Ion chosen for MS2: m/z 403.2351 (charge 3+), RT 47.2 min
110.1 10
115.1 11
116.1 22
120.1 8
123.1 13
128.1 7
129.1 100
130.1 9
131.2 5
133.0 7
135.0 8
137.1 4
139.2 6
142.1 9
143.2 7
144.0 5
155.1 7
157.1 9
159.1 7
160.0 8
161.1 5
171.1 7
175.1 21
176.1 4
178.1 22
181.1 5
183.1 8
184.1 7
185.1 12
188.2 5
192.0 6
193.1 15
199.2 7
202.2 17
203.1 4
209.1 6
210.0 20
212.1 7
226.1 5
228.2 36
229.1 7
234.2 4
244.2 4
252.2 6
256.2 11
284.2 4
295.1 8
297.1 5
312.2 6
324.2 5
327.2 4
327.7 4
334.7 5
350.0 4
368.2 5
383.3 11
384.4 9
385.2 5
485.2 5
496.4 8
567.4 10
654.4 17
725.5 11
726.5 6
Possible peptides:
* [Carbamidomethyl]-VVAGVASALAHR (likely, 80%)
Neutral mass: 1206.683 Da
Peak annotations:
110.1 10 Imm-H
115.1 11 unknown
116.1 22 unknown
120.1 8 unknown
123.1 13 unknown
128.1 7 unknown
129.1 100 a1
130.1 9 unknown
131.2 5 unknown
133.0 7 unknown
135.0 8 unknown
137.1 4 unknown
139.2 6 unknown
142.1 9 unknown
143.2 7 unknown
144.0 5 unknown
155.1 7 unknown
157.1 9 b1 or y1-H2O
159.1 7 unknown
160.0 8 unknown
161.1 5 unknown
171.1 7 unknown
175.1 21 y1
176.1 4 unknown
178.1 22 unknown
181.1 5 unknown
183.1 8 unknown
184.1 7 unknown
185.1 12 unknown
188.2 5 unknown
192.0 6 unknown
193.1 15 unknown
199.2 7 unknown
202.2 17 unknown
203.1 4 unknown
209.1 6 unknown
210.0 20 unknown
212.1 7 unknown
226.1 5 unknown
228.2 36 a2
229.1 7 unknown
234.2 4 unknown
244.2 4 unknown
252.2 6 unknown
256.2 11 b2
284.2 4 unknown
295.1 8 unknown
297.1 5 unknown
312.2 6 unknown
324.2 5 unknown
327.2 4 b3
327.7 4 y6^2
334.7 5 unknown
350.0 4 unknown
368.2 5 unknown
383.3 11 y3
384.4 9 unknown
385.2 5 unknown
485.2 5 unknown
496.4 8 y4
567.4 10 y5
654.4 17 y6
725.5 11 y7
726.5 6 y7+i

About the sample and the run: The sample was digested using trypsin. Peptide fragmentation: HCD. Fragments were measured at unit resolution, so match them within 0.5 m/z.